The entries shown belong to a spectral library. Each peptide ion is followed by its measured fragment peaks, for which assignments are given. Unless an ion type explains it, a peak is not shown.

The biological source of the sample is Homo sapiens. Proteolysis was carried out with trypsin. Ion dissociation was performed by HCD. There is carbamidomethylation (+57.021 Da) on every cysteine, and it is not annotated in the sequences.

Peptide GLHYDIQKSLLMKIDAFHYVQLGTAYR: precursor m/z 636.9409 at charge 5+
110.072|553 [H immonium],
120.081|217 [F immonium],
136.076|643 [Y immonium],
143.118|207 [a2],
175.119|169 [y1],
290.160|77 [b3-H2O],
308.171|156 [b3],
338.181|147 [y2],
409.217|168 [y3],
510.268|212 [y4],
567.288|999 [y5],
586.264|255 [b5],
604.312|134 [y10++],
680.369|585 [y6],
699.345|183 [b6],
704.373|460 [b18+++],
758.725|172 [b19+++],
770.880|116 [y13++],
785.420|81 [y20+++],
790.426|124 [y7-H2O],
791.412|147 [y7-NH3],
808.428|724 [y7],
827.412|194 [b7],
834.443|131 [b21+++],
907.494|189 [y8],
987.537|79 [b17++]
How sure: very strong, 99%